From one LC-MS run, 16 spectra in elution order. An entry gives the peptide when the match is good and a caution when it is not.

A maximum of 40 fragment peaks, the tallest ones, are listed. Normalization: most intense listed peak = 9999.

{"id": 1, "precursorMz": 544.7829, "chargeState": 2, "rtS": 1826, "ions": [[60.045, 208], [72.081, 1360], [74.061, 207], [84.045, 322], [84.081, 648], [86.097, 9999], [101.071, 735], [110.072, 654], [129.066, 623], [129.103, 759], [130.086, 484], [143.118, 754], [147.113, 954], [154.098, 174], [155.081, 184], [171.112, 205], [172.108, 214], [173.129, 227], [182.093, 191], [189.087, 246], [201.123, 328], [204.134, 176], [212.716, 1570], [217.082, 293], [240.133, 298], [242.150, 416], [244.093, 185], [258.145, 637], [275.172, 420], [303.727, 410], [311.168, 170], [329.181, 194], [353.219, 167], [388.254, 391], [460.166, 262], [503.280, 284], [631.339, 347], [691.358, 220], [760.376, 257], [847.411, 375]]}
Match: AGLSEQDLQK - near certain
Calculated mass: 1087.5510 Da
Matched intensity: 78%
Backbone bonds with an ion: 8 of 9
Source protein: Endonuclease MutS2 (mutS2, A0A3F3H1U5)
Residues: 606-615
Organism: Fructobacillus tropaeoli
Observed mass: 1087.551 Da
Order not fixed by the main ion series: A1-G2
Identified fragments: 60.045 -> immonium S; 84.045 -> immonium E-H2O; 84.081 -> immonium K-NH3; 86.097 -> immonium L/I; 101.071 -> a2; 129.066 -> b2; 129.103 -> y1-H2O; 130.086 -> y1-NH3; 143.118 -> int. GL-CO; 147.113 -> y1; 171.112 -> int. GL; 173.129 -> int. LS-CO; 189.087 -> int. SE-CO; 201.123 -> int. LS; 217.082 -> int. SE; 242.150 -> b3; 244.093 -> int. QD; 258.145 -> y2-NH3; 275.172 -> y2; 311.168 -> b4-H2O; 329.181 -> b4; 388.254 -> y3; 460.166 -> int. SEQD; 503.280 -> y4; 631.339 -> y5; 760.376 -> y6; 847.411 -> y7

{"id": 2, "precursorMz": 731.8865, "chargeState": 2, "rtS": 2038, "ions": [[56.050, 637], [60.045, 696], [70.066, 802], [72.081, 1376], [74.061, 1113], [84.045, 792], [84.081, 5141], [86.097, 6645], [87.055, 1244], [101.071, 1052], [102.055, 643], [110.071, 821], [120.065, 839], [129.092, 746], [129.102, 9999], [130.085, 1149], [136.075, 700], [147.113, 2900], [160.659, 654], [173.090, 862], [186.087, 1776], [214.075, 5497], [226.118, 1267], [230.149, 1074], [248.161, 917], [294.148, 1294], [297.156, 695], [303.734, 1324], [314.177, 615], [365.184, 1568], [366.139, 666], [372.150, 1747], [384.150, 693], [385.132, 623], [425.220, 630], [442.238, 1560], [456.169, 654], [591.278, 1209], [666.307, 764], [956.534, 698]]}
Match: ANKQELIDSVAM(ox)K - very likely
Calculated mass: 1461.7497 Da
Matched intensity: 65%
Backbone bonds with an ion: 7 of 12
Source protein: DNA-binding protein HU (FTRO_0011000, A0A3F3H072)
Residues: 2-14
Organism: Fructobacillus tropaeoli
Observed mass: 1461.758 Da
Order not fixed by the main ion series: A1-N2, E5-I7, D8-V10
Identified fragments: 60.045 -> immonium S; 72.081 -> immonium V; 84.045 -> immonium E-H2O; 84.081 -> immonium K-NH3; 86.097 -> immonium L/I; 87.055 -> immonium N; 101.071 -> immonium Q; 102.055 -> immonium E; 129.102 -> y1-H2O; 130.085 -> y1-NH3; 147.113 -> y1; 186.087 -> b2; 230.149 -> y2-CH4SO; 294.148 -> y2; 297.156 -> b3-NH3; 314.177 -> b3; 365.184 -> y3; 425.220 -> b4-NH3; 442.238 -> b4; 666.307 -> y6

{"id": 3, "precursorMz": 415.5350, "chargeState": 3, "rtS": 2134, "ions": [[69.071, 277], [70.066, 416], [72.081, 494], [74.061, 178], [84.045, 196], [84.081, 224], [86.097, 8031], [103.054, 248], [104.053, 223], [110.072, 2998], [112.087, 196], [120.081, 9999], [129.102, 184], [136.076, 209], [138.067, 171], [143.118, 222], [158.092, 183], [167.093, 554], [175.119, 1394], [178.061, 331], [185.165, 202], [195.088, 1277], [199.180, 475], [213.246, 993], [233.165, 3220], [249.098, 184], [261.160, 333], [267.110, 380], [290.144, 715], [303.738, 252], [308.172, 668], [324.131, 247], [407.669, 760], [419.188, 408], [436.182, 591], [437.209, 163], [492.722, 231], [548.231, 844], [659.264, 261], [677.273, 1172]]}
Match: FILGHEEEDR - near certain
Calculated mass: 1243.5833 Da
Matched intensity: 87%
Backbone bonds with an ion: 8 of 9
Observed mass: 1243.583 Da
Order not fixed by the main ion series: F1-I2
Identified fragments: 84.045 -> immonium E-H2O; 86.097 -> immonium L/I; 110.072 -> immonium H; 112.087 -> immonium R-NH3; 120.081 -> immonium F; 158.092 -> y1-NH3; 167.093 -> int. GH-CO; 175.119 -> y1; 195.088 -> int. GH; 233.165 -> a2; 249.098 -> int. HE-H2O; 261.160 -> b2; 267.110 -> int. HE; 290.144 -> y2; 308.172 -> int. LGH; 324.131 -> int. GHE; 407.669 -> y6++; 419.188 -> y3; 436.182 -> y7++; 492.722 -> y8++; 548.231 -> y4; 659.264 -> y5-H2O; 677.273 -> y5

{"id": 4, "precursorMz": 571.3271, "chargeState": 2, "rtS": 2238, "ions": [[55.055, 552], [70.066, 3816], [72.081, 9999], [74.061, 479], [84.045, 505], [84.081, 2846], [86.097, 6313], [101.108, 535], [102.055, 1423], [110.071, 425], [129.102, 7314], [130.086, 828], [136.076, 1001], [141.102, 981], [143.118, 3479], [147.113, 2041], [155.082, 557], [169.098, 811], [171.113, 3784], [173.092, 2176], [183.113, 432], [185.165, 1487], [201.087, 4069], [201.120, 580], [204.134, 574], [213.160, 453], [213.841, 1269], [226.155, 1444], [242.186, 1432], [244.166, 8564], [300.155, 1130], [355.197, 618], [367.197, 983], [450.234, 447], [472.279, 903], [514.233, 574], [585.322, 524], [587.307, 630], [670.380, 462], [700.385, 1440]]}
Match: AELKLDVEPK - near certain
Calculated mass: 1140.6390 Da
Matched intensity: 74%
Backbone bonds with an ion: 6 of 9
Source protein: UspA family (UspA) (FTRO_0041420, A0A3F3HB29)
Residues: 2-11
Organism: Fructobacillus tropaeoli
Observed mass: 1140.640 Da
Order not fixed by the main ion series: A1-E2, L3-K4, V7-E8
Identified fragments: 70.066 -> immonium P; 72.081 -> immonium V; 84.045 -> immonium E-H2O; 84.081 -> immonium K-NH3; 86.097 -> immonium L/I; 101.108 -> immonium K; 102.055 -> immonium E; 129.102 -> y1-H2O; 130.086 -> y1-NH3; 147.113 -> y1; 173.092 -> a2; 201.087 -> b2; 226.155 -> y2-H2O; 242.186 -> int. LK; 244.166 -> y2; 355.197 -> y3-H2O; 472.279 -> y4; 587.307 -> y5; 670.380 -> b6; 700.385 -> y6

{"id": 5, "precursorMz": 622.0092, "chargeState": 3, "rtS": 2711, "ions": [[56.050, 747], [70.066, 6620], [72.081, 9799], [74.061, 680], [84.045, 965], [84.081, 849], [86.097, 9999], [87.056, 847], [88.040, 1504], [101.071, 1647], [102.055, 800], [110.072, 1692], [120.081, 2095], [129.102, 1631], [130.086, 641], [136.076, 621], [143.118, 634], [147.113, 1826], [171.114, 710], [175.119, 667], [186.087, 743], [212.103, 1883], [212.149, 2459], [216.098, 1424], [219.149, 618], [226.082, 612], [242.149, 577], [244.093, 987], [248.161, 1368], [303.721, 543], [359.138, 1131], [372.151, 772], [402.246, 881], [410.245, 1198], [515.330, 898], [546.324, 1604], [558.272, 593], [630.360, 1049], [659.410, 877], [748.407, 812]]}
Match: LGVLHNNVPNM(ox)IGQITK - very likely
Calculated mass: 1863.0037 Da
Matched intensity: 72%
Backbone bonds with an ion: 6 of 16
Observed mass: 1863.006 Da
Order not fixed by the main ion series: L1-G2, V3-N7, V8-M11, G13-I15
Identified fragments: 70.066 -> immonium P; 72.081 -> immonium V; 74.061 -> y1++; 84.045 -> immonium Q-NH3; 84.081 -> immonium K-NH3; 86.097 -> immonium L/I; 87.056 -> immonium N; 101.071 -> immonium Q; 110.072 -> immonium H; 129.102 -> y1-H2O; 130.086 -> y1-NH3; 143.118 -> a2; 147.113 -> y1; 171.114 -> b2; 186.087 -> int. GQ; 212.103 -> int. PN; 242.149 -> int. QI; 248.161 -> y2; 359.138 -> int. PNM(ox); 546.324 -> y5; 659.410 -> y6; 748.407 -> b7

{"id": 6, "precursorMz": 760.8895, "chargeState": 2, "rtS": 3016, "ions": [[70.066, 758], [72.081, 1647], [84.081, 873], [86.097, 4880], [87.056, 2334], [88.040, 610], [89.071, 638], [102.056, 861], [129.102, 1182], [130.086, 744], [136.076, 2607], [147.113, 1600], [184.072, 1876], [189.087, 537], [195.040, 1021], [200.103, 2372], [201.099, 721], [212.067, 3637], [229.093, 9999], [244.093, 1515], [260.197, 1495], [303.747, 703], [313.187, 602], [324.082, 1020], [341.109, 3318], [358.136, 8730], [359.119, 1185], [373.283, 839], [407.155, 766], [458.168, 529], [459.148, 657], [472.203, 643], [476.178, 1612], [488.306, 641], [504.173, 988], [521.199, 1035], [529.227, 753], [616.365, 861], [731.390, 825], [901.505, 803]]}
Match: NNEYVGIDQDILK - very likely
Calculated mass: 1519.7518 Da
Matched intensity: 81%
Backbone bonds with an ion: 10 of 12
Source protein: Glutamine-binding protein/glutamine transport system permease (glnPH2, A0A3F3H406)
Residues: 50-62
Organism: Fructobacillus tropaeoli
Observed mass: 1519.764 Da
Order not fixed by the main ion series: G6-I7
Identified fragments: 72.081 -> immonium V; 84.081 -> immonium K-NH3; 86.097 -> immonium L/I; 87.056 -> a1; 88.040 -> immonium D; 102.056 -> immonium E; 129.102 -> y1-H2O; 130.086 -> y1-NH3; 136.076 -> immonium Y; 147.113 -> y1; 201.099 -> a2; 212.067 -> b2-NH3; 229.093 -> b2; 244.093 -> int. NE; 260.197 -> y2; 341.109 -> b3-NH3; 358.136 -> b3; 359.119 -> int. DQD; 373.283 -> y3; 407.155 -> int. NEY; 472.203 -> int. IDQD; 488.306 -> y4; 504.173 -> b4-NH3; 521.199 -> b4; 616.365 -> y5; 731.390 -> y6; 901.505 -> y8

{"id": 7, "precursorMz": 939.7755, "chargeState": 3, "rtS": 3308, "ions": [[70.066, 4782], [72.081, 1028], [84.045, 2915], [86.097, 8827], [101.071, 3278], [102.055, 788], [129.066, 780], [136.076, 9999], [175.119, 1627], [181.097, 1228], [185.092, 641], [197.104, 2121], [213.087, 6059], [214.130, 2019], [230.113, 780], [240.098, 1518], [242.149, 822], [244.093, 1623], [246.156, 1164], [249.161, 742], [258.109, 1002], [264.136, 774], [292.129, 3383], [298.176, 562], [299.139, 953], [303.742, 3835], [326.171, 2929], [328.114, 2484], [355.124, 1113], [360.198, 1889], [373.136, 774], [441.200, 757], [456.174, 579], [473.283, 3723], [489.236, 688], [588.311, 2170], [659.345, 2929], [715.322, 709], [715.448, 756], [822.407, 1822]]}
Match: GRPYEQIEQDPDLYQYYADLNAR - very likely
Calculated mass: 2816.3042 Da
Matched intensity: 88%
Backbone bonds with an ion: 8 of 22
Source protein: Deoxyadenosine/deoxycytidine kinase (Dck) (FTRO_0080260, A0A3F3H149)
Residues: 144-166
Organism: Fructobacillus tropaeoli
Observed mass: 2816.305 Da
Order not fixed by the main ion series: G1-R2, P3-Y16
Identified fragments: 70.066 -> immonium P; 84.045 -> immonium E-H2O; 86.097 -> immonium L/I; 101.071 -> immonium Q; 102.055 -> immonium E; 136.076 -> immonium Y; 175.119 -> y1; 185.092 -> int. DP-CO; 197.104 -> b2-NH3; 213.087 -> int. DP; 214.130 -> b2; 230.113 -> int. EQ-CO; 240.098 -> int. EQ-H2O; 242.149 -> int. QI; 244.093 -> int. QD; 246.156 -> y2; 258.109 -> int. EQ; 264.136 -> int. YQ-CO; 292.129 -> int. YQ; 326.171 -> int. PDL; 328.114 -> int. DPD; 355.124 -> int. EQD-H2O; 360.198 -> y3; 373.136 -> int. EQD; 441.200 -> int. DPDL; 456.174 -> int. QDPD; 473.283 -> y4; 489.236 -> int. PDLY; 588.311 -> y5; 659.345 -> y6; 822.407 -> y7

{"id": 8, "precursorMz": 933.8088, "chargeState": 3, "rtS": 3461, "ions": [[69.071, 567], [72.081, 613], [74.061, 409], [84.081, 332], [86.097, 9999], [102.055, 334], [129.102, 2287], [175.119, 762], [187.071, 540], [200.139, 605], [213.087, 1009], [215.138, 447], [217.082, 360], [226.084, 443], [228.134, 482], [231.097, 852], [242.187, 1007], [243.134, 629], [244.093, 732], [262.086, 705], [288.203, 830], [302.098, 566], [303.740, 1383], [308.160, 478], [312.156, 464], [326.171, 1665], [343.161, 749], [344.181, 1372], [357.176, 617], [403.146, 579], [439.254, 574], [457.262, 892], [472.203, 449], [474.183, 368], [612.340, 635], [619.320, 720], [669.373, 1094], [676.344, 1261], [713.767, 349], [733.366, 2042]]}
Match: ETILKPDVTDADAIENIDIGGPSM(ox)LR - very likely
Calculated mass: 2798.4008 Da
Matched intensity: 80%
Backbone bonds with an ion: 8 of 25
Source protein: Bifunctional purine biosynthesis protein PurH (purH, A0A3F3H2U7)
Residues: 106-131
Organism: Fructobacillus tropaeoli
Observed mass: 2798.405 Da
Order not fixed by the main ion series: E1-T2, K5-I19, P22-M24
Identified fragments: 72.081 -> immonium V; 74.061 -> immonium T; 84.081 -> immonium K-NH3; 86.097 -> immonium L/I; 102.055 -> a1; 175.119 -> y1; 187.071 -> int. DA; 200.139 -> int. NI-CO; 213.087 -> b2-H2O; 215.138 -> int. TI; 217.082 -> int. TD; 226.084 -> int. EN-H2O; 228.134 -> int. NI; 231.097 -> b2; 242.187 -> int. LK; 243.134 -> int. IE; 244.093 -> int. EN; 288.203 -> y2; 302.098 -> int. DAD; 312.156 -> int. PDV; 326.171 -> b3-H2O; 343.161 -> int. NID; 344.181 -> b3; 357.176 -> int. IEN; 403.146 -> int. TDAD; 439.254 -> b4-H2O; 457.262 -> b4; 472.203 -> int. ENID; 619.320 -> y5; 676.344 -> y6; 733.366 -> y7

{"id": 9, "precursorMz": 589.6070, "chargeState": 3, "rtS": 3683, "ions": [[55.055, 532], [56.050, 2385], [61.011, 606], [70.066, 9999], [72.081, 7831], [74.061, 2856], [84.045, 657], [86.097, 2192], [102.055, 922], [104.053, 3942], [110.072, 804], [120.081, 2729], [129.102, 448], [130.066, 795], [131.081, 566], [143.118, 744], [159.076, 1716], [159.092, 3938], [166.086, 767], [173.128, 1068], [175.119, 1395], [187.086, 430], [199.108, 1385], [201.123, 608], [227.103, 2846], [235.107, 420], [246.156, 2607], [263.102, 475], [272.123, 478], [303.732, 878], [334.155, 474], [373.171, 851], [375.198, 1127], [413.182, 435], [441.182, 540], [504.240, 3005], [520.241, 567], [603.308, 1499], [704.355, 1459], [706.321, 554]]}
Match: TGVDFWPEMTVEEAR - near certain
Calculated mass: 1765.7981 Da
Matched intensity: 84%
Backbone bonds with an ion: 10 of 14
Source protein: Lysine--tRNA ligase (lysS, A0ABN9YSJ0)
Residues: 329-343
Organism: Fructobacillus tropaeoli
Observed mass: 1765.799 Da
Order not fixed by the main ion series: T1-G2, V3-D4, P7-M9
Identified fragments: 70.066 -> immonium P; 72.081 -> immonium V; 74.061 -> a1; 84.045 -> immonium E-H2O; 102.055 -> immonium E; 104.053 -> immonium M; 120.081 -> immonium F; 131.081 -> a2; 159.076 -> b2; 159.092 -> immonium W; 173.128 -> int. TV-CO; 175.119 -> y1; 199.108 -> int. PE-CO; 201.123 -> int. TV; 227.103 -> int. PE; 235.107 -> int. DF-CO; 246.156 -> y2; 263.102 -> int. DF; 272.123 -> int. GVD; 334.155 -> int. FW; 373.171 -> b4; 375.198 -> y3; 413.182 -> int. WPE; 504.240 -> y4; 520.241 -> b5; 603.308 -> y5; 704.355 -> y6; 706.321 -> b6

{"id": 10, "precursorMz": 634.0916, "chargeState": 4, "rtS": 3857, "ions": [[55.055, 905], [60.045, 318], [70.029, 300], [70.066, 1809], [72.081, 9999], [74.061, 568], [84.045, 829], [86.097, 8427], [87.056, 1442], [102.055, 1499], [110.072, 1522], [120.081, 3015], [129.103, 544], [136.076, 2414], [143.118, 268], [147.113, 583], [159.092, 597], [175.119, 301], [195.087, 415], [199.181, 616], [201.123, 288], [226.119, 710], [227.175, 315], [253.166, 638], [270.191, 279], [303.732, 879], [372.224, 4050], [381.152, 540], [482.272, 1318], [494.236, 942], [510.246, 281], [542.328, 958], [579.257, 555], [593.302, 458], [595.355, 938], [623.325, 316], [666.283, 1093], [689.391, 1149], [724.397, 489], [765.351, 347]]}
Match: IRPDLENPGAFHLWVVSDNLLK - very likely
Calculated mass: 2532.3489 Da
Matched intensity: 73%
Backbone bonds with an ion: 6 of 21
Source protein: Aspartate-semialdehyde dehydrogenase (asd, A0A3F3GXW5)
Residues: 314-335
Organism: Fructobacillus tropaeoli
Observed mass: 2532.337 Da
Order not fixed by the main ion series: I1-R2, P3-D4, N7-V16, S17-L21
Identified fragments: 60.045 -> immonium S; 70.066 -> immonium P; 72.081 -> immonium V; 74.061 -> y1++; 84.045 -> immonium E-H2O; 86.097 -> immonium L/I; 87.056 -> immonium N; 102.055 -> immonium E; 110.072 -> immonium H; 120.081 -> immonium F; 129.103 -> y1-H2O; 147.113 -> y1; 159.092 -> immonium W; 175.119 -> b3-H2O++; 199.181 -> int. LL-CO; 226.119 -> int. PGA; 227.175 -> int. LL; 253.166 -> b2-NH3; 270.191 -> b2; 482.272 -> b4; 510.246 -> int. PGAFH; 595.355 -> b5; 623.325 -> int. PGAFHL; 689.391 -> y6; 724.397 -> b6
Probably mixed in: HGADIVTDSLVNHGVDLVFGIPGAK [z=4] - 195.087 -> b2; 372.224 -> y4; 381.152 -> b4; 494.236 -> b5; 542.328 -> y6; 593.302 -> b6

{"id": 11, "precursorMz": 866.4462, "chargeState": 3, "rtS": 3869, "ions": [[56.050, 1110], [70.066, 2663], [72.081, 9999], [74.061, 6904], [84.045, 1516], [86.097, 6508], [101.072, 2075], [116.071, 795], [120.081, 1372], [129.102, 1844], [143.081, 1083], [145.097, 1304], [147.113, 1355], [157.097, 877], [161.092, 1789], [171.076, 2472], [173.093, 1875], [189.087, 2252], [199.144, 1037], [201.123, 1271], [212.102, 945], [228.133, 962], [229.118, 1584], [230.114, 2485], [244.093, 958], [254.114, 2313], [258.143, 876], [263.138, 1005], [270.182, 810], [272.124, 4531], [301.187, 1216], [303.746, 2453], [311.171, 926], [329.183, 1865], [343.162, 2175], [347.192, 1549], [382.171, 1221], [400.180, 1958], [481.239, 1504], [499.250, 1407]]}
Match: TSTAGVVSDQEMALLQALHQGLAEK - toss-up
Observed mass: 2596.317 Da
Identified fragments: 72.081 -> immonium V; 74.061 -> y1++; 84.045 -> immonium E-H2O; 86.097 -> immonium L/I; 101.072 -> immonium Q; 129.102 -> y1-H2O; 145.097 -> int. TA-CO; 147.113 -> y1; 157.097 -> int. GV; 161.092 -> a2; 171.076 -> b2-H2O; 173.093 -> int. TA; 189.087 -> b2; 199.144 -> int. VV; 212.102 -> int. TAG-H2O; 228.133 -> int. AGV; 230.114 -> int. TAG; 244.093 -> int. DQ; 258.143 -> y2-H2O; 272.124 -> b3-H2O; 329.183 -> y3-H2O; 343.162 -> b4-H2O; 347.192 -> y3; 400.180 -> b5-H2O; 499.250 -> b6-H2O

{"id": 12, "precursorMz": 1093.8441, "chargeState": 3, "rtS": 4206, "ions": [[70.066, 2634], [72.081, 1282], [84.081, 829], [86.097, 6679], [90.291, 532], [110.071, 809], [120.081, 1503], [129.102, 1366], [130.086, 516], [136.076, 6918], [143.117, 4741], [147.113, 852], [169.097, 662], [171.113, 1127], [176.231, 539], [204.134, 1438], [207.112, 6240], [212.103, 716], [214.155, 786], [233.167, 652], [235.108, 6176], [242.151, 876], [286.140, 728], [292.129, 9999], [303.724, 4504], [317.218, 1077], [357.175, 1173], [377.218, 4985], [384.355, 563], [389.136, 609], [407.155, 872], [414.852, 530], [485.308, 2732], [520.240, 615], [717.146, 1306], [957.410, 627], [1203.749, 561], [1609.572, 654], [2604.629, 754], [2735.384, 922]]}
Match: YAGIDGSELNMVFQFEHMGLDDNPNPALGK - toss-up
Observed mass: 3278.510 Da
Identified fragments: 70.066 -> immonium P; 72.081 -> immonium V; 84.081 -> immonium K-NH3; 86.097 -> immonium L/I; 110.071 -> immonium H; 120.081 -> immonium F; 129.102 -> y1-H2O; 130.086 -> y1-NH3; 136.076 -> immonium Y; 143.117 -> int. GI-CO; 147.113 -> y1; 169.097 -> int. PA; 171.113 -> int. GI; 204.134 -> y2; 207.112 -> a2; 212.103 -> int. NP; 235.108 -> b2; 242.151 -> int. AGI; 286.140 -> int. GID; 292.129 -> b3; 317.218 -> y3; 357.175 -> int. ELN; 485.308 -> y5; 520.240 -> b5

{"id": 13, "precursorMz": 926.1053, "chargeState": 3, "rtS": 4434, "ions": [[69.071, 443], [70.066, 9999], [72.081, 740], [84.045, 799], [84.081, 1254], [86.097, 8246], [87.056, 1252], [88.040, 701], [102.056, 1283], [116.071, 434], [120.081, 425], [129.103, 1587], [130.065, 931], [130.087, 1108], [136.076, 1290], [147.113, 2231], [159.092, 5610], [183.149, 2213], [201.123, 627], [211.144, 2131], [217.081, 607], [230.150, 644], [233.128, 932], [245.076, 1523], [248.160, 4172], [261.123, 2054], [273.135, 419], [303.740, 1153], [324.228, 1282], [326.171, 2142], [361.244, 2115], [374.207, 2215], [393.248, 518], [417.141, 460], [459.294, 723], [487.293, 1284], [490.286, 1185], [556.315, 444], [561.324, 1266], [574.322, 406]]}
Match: YPIISIEDPIDENNWDDWAEITK - very likely
Calculated mass: 2775.2916 Da
Matched intensity: 93%
Backbone bonds with an ion: 9 of 22
Source protein: Enolase (eno, A0A3F3HFR4)
Residues: 283-305
Organism: Fructobacillus tropaeoli
Observed mass: 2775.294 Da
Order not fixed by the main ion series: Y1-P2, I6-W18
Identified fragments: 70.066 -> immonium P; 84.045 -> immonium E-H2O; 84.081 -> immonium K-NH3; 86.097 -> immonium L/I; 87.056 -> immonium N; 88.040 -> immonium D; 102.056 -> immonium E; 116.071 -> y2-NH3++; 129.103 -> y1-H2O; 130.087 -> y1-NH3; 136.076 -> immonium Y; 147.113 -> y1; 159.092 -> immonium W; 183.149 -> int. PI-CO; 201.123 -> int. IS; 211.144 -> int. PI; 217.081 -> int. ED-CO; 230.150 -> y2-H2O; 233.128 -> a2; 245.076 -> int. ED; 248.160 -> y2; 261.123 -> b2; 324.228 -> int. PII; 326.171 -> int. DPI; 361.244 -> y3; 374.207 -> b3; 417.141 -> int. WDD; 459.294 -> a4; 487.293 -> b4; 490.286 -> y4; 556.315 -> b5-H2O; 561.324 -> y5; 574.322 -> b5

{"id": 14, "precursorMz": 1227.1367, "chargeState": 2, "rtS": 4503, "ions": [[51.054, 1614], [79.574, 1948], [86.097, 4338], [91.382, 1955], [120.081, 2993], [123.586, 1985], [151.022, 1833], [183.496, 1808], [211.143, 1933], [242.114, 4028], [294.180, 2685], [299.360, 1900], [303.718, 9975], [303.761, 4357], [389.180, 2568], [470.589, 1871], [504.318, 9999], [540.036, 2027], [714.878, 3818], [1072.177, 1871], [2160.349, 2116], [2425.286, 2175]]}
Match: SATFYQETLEQLVPDVQPIFK - toss-up
Observed mass: 2452.259 Da
Identified fragments: 86.097 -> immonium L/I; 120.081 -> immonium F; 242.114 -> b3-H2O; 294.180 -> y2; 389.180 -> b4-H2O; 504.318 -> y4

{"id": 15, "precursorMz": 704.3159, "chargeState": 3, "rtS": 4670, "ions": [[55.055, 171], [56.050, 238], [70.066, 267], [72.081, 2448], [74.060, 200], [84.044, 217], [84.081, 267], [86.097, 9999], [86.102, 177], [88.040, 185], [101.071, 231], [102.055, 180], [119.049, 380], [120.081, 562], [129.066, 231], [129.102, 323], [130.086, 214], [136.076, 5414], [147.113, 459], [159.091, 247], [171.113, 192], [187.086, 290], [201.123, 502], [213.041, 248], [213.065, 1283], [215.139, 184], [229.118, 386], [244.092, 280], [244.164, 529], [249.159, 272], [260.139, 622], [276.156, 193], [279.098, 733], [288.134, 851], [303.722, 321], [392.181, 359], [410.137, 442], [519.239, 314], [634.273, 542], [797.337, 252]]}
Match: TWMYDLLYDLYDNEEK - very likely
Calculated mass: 2109.9241 Da
Matched intensity: 74%
Backbone bonds with an ion: 6 of 15
Source protein: ribonucleoside-diphosphate reductase (nrdF, A0A3F3HC31)
Residues: 225-240
Organism: Fructobacillus tropaeoli
Observed mass: 2109.926 Da
Order not fixed by the main ion series: T1-W2, M3-L10, N13-E14
Identified fragments: 74.060 -> y1++; 84.044 -> immonium E-H2O; 84.081 -> immonium K-NH3; 86.097 -> immonium L/I; 88.040 -> immonium D; 102.055 -> immonium E; 129.102 -> y1-H2O; 130.086 -> y1-NH3; 136.076 -> immonium Y; 147.113 -> y1; 159.091 -> immonium W; 201.123 -> int. DL-CO; 229.118 -> int. DL; 244.092 -> int. NE; 260.139 -> a2; 276.156 -> y2; 279.098 -> int. YD; 288.134 -> b2; 392.181 -> int. YDL; 410.137 -> int. MYD; 519.239 -> y4; 634.273 -> y5; 797.337 -> y6

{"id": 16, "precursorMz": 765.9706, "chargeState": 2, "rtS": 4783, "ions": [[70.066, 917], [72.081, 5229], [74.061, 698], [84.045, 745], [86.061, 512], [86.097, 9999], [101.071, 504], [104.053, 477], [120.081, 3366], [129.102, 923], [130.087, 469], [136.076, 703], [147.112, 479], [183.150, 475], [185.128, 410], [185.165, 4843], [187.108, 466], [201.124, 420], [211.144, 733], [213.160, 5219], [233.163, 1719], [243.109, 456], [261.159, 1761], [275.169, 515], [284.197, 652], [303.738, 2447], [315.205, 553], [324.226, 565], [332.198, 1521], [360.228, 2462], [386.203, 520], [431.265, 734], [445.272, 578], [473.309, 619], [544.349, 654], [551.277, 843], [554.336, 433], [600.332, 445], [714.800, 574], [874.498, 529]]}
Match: VIFIAIPLLFEQK - near certain
Calculated mass: 1529.9221 Da
Matched intensity: 83%
Backbone bonds with an ion: 8 of 12
Source protein: Dephospho-CoA kinase (coaE, A0ABM9MZ83)
Residues: 108-120
Organism: Fructobacillus tropaeoli
Observed mass: 1529.927 Da
Order not fixed by the main ion series: V1-I2, P7-L9, F10-E11
Identified fragments: 70.066 -> immonium P; 72.081 -> immonium V; 84.045 -> immonium E-H2O; 86.097 -> immonium L/I; 101.071 -> immonium Q; 120.081 -> immonium F; 129.102 -> y1-H2O; 130.087 -> y1-NH3; 147.112 -> y1; 183.150 -> int. IP-CO; 185.128 -> int. IA; 185.165 -> a2; 211.144 -> int. IP; 213.160 -> b2; 233.163 -> int. IF-CO; 261.159 -> int. IF; 275.169 -> y2; 324.226 -> int. IPL; 332.198 -> int. FIA; 360.228 -> b3; 386.203 -> y3-H2O; 473.309 -> b4; 544.349 -> b5; 551.277 -> y4; 600.332 -> int. PLLFE; 874.498 -> y7

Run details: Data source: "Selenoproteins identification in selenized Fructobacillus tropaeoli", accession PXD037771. Species sampled: Fructobacillus tropaeoli. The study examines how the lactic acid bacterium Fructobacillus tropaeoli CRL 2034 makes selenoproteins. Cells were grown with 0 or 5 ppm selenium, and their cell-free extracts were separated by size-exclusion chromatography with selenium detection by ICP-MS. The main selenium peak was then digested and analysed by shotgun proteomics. Cell-free extract separated by SEC (Superdex 200) with ICP-MS detection of Se; main peak collected, reduced (DTT), alkylated (iodoacetamide), trypsin digested on filter; nanoLC C18 90 min gradient, Q Exactive HF MS/MS. Proteins were subjected to digestion with trypsin. Peptides were fragmented with HCD and the spectra were recorded on Q Exactive HF.